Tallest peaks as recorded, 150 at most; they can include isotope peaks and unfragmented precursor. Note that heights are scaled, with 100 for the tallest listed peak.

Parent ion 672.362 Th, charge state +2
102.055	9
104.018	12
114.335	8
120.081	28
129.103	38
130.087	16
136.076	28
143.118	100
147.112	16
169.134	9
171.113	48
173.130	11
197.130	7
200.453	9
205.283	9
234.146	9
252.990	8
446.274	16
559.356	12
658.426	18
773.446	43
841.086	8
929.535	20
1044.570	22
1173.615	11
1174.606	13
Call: AVEDGVN(+0.98)VIGLTR
Match confidence: 99%
Close rivals: none
Modifications: deamidation on N7 | Elemental formula: C57H98N16O21 | Bonds covered: 7 of 12 | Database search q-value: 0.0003 | Protein: Transcription attenuation protein MtrB (mtrB, P19466) | Residues the ladder does not order: A1-V2, G5-V6, G10-R13
Annotation: 102.06 (imm. E), 143.12 (a2), 171.11 (b2), 446.27 (y4), 559.36 (y5), 658.43 (y6), 773.45 (y7), 929.54 (y9), 1044.57 (y10), 1173.62 (y11)

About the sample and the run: Origin (species): Bacillus subtilis subsp. subtilis str. 168. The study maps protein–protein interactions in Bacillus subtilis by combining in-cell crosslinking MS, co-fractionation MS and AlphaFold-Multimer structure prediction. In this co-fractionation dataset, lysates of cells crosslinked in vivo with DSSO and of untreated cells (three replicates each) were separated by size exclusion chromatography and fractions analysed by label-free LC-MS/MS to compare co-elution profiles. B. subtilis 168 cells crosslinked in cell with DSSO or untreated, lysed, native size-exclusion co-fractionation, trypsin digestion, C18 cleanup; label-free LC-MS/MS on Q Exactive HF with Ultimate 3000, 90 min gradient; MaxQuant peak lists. Sample details: strain: 168. The protein sample was treated with trypsin for digestion.